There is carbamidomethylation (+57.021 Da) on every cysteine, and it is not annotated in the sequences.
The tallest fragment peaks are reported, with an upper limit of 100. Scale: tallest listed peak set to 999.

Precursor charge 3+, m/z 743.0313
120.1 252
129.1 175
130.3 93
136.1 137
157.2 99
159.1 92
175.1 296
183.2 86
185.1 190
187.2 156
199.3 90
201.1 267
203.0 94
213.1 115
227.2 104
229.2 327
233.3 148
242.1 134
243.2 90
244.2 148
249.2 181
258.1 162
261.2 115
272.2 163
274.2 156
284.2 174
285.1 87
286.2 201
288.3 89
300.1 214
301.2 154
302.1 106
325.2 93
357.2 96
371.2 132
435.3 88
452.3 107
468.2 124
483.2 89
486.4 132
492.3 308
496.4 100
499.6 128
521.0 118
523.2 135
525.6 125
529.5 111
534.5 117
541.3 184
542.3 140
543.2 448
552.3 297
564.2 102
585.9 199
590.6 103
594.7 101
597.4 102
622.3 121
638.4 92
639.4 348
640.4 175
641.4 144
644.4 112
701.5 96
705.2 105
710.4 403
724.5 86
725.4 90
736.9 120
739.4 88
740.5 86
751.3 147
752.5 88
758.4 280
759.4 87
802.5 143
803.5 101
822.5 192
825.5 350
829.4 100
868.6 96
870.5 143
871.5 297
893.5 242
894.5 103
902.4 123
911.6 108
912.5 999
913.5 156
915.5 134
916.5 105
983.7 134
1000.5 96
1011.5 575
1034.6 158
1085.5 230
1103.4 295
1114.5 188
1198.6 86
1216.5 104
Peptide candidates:
- STLGHQYDNSLVSN[Deamidated]AFGFLR | good
Mods: deamidation on N14; Monoisotopic mass: 2226.0705 Da; Mass error: +0.7 ppm; Explained intensity: 40%; Residues the ladder does not order: S1-H5, Y7-D8, N9-S10
Ions assigned: 120.1 [imm(F)] | 136.1 [imm(Y)] | 175.1 [y1] | 274.2 [a3] | 284.2 [b3-18] | 288.3 [y2] | 435.3 [y3] | 492.3 [y4] | 496.4 [b5] | 543.2 [b10-18(2+)] | 552.3 [b10(2+)] | 622.3 [y5-17] | 639.4 [y5] | 640.4 [y5 isotope] | 710.4 [y6] | 802.5 [y14(2+)] | 825.5 [y7] | 868.6 [b16(2+)] | 902.4 [b8] | 912.5 [y8] | 913.5 [y8 isotope] | 1011.5 [y9] | 1085.5 [b10-18] | 1103.4 [b10] | 1198.6 [b11-18] | 1216.5 [b11]

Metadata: Sample details: organism: Salmonella enterica serovar Typhimurium; material: cells; medium: M9CA medium with glucose. Proteins were proteolysed with trypsin. Mass spectrometer: Orbitrap Fusion Lumos. Expect fragment mass errors of up to 0.5 m/z.